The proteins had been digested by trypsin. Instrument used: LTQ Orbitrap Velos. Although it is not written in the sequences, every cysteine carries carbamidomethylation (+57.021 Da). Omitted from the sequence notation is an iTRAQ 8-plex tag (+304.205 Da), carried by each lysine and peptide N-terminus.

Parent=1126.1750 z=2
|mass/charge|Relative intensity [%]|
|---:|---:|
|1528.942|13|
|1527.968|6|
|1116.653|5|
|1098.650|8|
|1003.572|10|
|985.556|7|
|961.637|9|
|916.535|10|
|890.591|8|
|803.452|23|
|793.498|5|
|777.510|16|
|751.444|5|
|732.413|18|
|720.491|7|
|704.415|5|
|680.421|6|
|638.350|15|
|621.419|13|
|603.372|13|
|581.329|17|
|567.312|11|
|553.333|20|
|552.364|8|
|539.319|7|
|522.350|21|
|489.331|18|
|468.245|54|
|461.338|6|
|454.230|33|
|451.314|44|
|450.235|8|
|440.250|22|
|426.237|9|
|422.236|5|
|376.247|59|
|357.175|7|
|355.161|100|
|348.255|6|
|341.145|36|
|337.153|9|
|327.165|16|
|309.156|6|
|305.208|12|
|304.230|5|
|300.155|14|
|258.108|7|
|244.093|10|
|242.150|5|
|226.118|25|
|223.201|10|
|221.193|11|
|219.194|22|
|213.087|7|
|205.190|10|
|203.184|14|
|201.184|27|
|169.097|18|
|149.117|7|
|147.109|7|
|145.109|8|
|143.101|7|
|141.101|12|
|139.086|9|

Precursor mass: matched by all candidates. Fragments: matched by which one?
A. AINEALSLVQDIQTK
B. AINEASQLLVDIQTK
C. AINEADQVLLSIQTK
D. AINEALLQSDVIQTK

A fits best. Matched b and y ion counts: 12 for A, 9 for B, 9 for C and 10 for D.

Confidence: 0.90
Fragment matches: {"whole tag": 305.208, "a1": 348.255, "int. INE": 357.175, "b1": 376.247, "y1": 451.314, "a2": 461.338, "b2": 489.331, "y2": 552.364, "b3": 603.372, "y3": 680.421, "b4": 732.413, "y11-H2O 2+": 751.444, "y4": 793.498, "b5": 803.452, "b6": 916.535, "b7-H2O": 985.556, "b7": 1003.572, "b8-H2O": 1098.650, "b8": 1116.653}